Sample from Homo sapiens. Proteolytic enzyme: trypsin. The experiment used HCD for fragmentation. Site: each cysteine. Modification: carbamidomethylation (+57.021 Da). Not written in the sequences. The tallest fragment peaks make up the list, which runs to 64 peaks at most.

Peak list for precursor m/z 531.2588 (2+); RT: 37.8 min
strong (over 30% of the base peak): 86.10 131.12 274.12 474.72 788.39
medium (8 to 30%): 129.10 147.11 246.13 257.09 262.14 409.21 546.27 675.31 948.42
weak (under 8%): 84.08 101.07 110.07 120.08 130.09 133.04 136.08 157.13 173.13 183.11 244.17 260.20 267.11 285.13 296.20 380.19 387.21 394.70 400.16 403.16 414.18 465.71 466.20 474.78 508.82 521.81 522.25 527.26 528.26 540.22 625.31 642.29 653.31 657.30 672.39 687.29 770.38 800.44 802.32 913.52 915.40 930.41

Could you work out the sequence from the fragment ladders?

Given a precursor m/z of 531.2588 and a charge of 2+, the neutral mass equals 1060.503 Da.

Start at 19.018 (water plus a proton) and follow the y series from the C-terminus:
y1 147.11: +128.09 = K
y2 262.14: +115.03 = D
y3 409.21: +147.07 = F
y4 546.27: +137.06 = H
y5 675.31: +129.04 = E
y6 788.39: +113.08 = L/I
y7 948.42: +160.03 = C(+57.02)
Remainder from the last y ion to MH+: 113.09 = L/I

b series, read from the N-terminus, beginning at a proton (1.007):
b2 274.12: +273.11 = a gap consistent with C(+57.02) + L/I, or S + W
b3 387.21: +113.09 = L/I
b5 653.31: +266.10 = a gap consistent with E + H
b7 915.40: +262.09 = a gap consistent with D + F, or M + M
Delta mass, final b ion to full peptide (MH+ minus water): 128.10 = K

Spectrum assigned to LCIEHFDK (calc. 1060.501 Da). The mass differences alone cannot distinguish L from I.

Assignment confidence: secure, 99%
What each peak is:
- Imm-K-NH3, 84.08
- Imm-L/I, 86.10
- Imm-H, 110.07
- Imm-F, 120.08
- y1-H2O, 129.10
- y1-NH3, 130.09
- Imm-C(cam), 133.04
- y1, 147.11
- a2, 246.13
- y2, 262.14
- int(EH), 267.11
- b2, 274.12
- int(HF), 285.13
- int(IEH), 380.19
- b3, 387.21
- y6++, 394.70
- int(HFD), 400.16
- int(CIE), 403.16
- y3, 409.21
- int(EHF), 414.18
- y7-H2O++, 465.71
- y7-NH3++, 466.20
- y7++, 474.72
- p-H2O++, 522.25
- int(IEHF), 527.26
- y4-H2O, 528.26
- int(CIEH), 540.22
- y4, 546.27
- a5, 625.31
- b5, 653.31
- y5-H2O, 657.30
- y5, 675.31
- y6-H2O, 770.38
- y6, 788.39
- b7, 915.40
- y7-H2O, 930.41
- y7, 948.42